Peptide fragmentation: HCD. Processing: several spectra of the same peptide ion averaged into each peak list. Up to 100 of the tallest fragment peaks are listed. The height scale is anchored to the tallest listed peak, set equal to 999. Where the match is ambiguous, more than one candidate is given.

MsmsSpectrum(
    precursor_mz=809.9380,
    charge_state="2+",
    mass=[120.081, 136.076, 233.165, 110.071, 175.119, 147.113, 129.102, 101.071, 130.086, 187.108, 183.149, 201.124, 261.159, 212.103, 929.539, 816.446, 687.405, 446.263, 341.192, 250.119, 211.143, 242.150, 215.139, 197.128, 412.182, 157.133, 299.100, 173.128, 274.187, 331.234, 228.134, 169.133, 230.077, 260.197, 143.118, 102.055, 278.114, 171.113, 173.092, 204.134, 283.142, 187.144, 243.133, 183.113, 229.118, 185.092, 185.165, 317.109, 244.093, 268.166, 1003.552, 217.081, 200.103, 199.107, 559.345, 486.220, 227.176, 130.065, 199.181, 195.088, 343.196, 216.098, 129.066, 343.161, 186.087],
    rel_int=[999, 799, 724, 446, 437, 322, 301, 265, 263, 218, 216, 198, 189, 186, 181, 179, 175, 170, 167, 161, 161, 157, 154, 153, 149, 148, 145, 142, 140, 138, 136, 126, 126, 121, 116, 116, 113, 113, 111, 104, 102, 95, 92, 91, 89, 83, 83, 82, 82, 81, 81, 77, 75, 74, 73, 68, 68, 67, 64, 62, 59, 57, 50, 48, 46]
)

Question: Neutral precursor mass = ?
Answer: 1617.861 Da, i.e. (m/z − 1.00728) × 2.

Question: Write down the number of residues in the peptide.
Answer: Residues: 15.

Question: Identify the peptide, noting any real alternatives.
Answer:
1. FINDSLLEGAIDALK (99%)

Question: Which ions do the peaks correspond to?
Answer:
102.055: E immonium
120.081: F immonium
129.102: y1-18
130.086: y1-17
147.113: y1
233.165: a2
242.150: internal-GAI
260.197: y2
261.159: b2
299.100: internal-NDS-18
317.109: internal-NDS
331.234: y3
343.161: internal-IND
446.263: y4
559.345: y5
687.405: y7
816.446: y8
929.539: y9

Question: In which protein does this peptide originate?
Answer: 6,7-dimethyl-8-ribityllumazine synthase (ribE, P61714), residues 25 to 39.

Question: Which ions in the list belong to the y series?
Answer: y1, y2, y3, y4, y5, y7, y8 and y9.